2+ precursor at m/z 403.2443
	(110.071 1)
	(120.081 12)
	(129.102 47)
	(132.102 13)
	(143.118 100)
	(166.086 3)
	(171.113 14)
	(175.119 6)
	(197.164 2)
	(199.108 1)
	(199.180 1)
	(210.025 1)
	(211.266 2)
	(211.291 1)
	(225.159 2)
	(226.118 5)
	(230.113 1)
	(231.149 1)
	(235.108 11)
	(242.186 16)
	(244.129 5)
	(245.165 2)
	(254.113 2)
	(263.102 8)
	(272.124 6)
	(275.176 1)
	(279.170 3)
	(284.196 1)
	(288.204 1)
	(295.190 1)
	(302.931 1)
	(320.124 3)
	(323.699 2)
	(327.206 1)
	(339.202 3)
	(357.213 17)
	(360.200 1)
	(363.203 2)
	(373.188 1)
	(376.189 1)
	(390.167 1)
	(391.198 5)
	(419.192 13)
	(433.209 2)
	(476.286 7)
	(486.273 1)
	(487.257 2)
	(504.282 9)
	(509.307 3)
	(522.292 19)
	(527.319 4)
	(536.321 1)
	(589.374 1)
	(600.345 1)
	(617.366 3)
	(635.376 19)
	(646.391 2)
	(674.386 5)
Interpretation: GLLKDFL (prob. 80%)
Observed mass: 804.474 Da
Peak assignments: immonium F = 120.081 | y1 = 132.102 | a2 = 143.118 | b2 = 171.113 | internal DF-CO = 235.108 | internal LK = 242.186 | internal KD = 244.129 | internal DF = 263.102 | y2 = 279.170 | b3 = 284.196 | internal LKD = 357.213 | y3-H2O = 376.189 | internal KDF = 391.198 | y4-H2O = 504.282 | b5-H2O = 509.307 | y4 = 522.292 | b5 = 527.319 | y5-H2O = 617.366 | y5 = 635.376 | a6 = 646.391 | b6 = 674.386

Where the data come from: The sample comes from Homo sapiens. The sample: extract: 3-10 kDa ultrafiltration fraction. The peptides result from digestion with trypsin. Spectra were acquired by HCD fragmentation; the instrument was Orbitrap Fusion Lumos.